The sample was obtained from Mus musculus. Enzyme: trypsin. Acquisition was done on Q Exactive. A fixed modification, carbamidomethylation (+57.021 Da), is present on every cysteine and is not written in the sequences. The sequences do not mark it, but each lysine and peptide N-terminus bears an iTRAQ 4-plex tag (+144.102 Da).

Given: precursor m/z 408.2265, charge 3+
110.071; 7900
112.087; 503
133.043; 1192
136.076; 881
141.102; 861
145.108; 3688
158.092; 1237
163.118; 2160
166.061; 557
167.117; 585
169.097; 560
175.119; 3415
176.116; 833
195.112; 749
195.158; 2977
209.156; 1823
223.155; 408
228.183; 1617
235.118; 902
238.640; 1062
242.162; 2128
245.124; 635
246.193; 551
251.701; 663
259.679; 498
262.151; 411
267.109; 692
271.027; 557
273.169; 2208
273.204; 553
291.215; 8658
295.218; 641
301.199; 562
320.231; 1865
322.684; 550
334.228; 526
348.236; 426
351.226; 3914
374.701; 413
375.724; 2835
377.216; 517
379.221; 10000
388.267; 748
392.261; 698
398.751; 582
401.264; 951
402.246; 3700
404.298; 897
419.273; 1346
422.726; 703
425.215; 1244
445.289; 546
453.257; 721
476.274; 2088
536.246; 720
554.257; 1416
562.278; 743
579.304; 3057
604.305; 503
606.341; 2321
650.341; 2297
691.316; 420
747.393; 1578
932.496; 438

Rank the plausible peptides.
PHPPACQK (prob. 99%)

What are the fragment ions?
291.22 = y1, 419.27 = y2, 579.30 = y3, 650.34 = y4, 747.39 = y5, 422.73 = y6++, 242.16 = b1, 379.22 = b2, 476.27 = b3, 238.64 = b3++, 322.68 = b5++, 273.20 = y1-H2O, 401.26 = y2-H2O, 402.25 = y2-NH3, 562.28 = y3-NH3, 351.23 = a2, 141.10 = int(PA-CO), 167.12 = int(PP-CO), 169.10 = int(PA), 195.11 = int(PP), 235.12 = int(HP), 110.07 = imm(H), 133.04 = imm(C(cam)), 145.11 = whole tag

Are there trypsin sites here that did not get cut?
No site was missed.

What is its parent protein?
Zona pellucida sperm-binding protein 3 receptor (Zp3r, Q60736), residues 213 to 220.

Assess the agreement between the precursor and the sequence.
m/z calculated: 408.2250. Resulting error: +3.7 ppm.